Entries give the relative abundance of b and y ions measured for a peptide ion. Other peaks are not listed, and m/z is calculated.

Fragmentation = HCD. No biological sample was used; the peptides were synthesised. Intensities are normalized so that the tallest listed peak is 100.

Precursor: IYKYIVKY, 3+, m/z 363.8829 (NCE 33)
(182.081 35) (y1)
(277.155 70) (b2)
(310.176 100) (y2)
(343.200 4) (y5++)
(405.250 15) (b3)
(407.247 12) (y6++)
(409.245 37) (y3)
(488.779 4) (y7++)
(522.329 13) (y4)
(568.313 17) (b4)
(685.392 33) (y5)
(813.487 14) (y6)

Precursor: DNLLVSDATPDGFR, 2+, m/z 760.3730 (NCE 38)
(175.119 29) (y1)
(230.077 100) (b2)
(322.187 3) (y2)
(343.161 49) (b3)
(379.209 60) (y3)
(456.245 7) (b4)
(494.236 12) (y4)
(591.289 15) (y5)
(763.373 21) (y7)
(878.400 7) (y8)
(965.432 29) (y9)
(1064.501 21) (y10)
(1177.585 5) (y11)

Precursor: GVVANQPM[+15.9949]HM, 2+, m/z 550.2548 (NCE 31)
(150.058 2) (y1)
(157.097 26) (b2)
(256.166 38) (b3)
(287.117 28) (y2)
(327.203 10) (b4)
(387.157 5) (y6++)
(422.676 7) (y7++)
(434.153 5) (y3)
(441.246 10) (b5)
(472.210 10) (y8++)
(475.729 2) (b9++)
(531.205 100) (y4)
(569.304 5) (b6)
(659.264 6) (y5)
(773.307 37) (y6)
(844.344 63) (y7)
(943.412 12) (y8)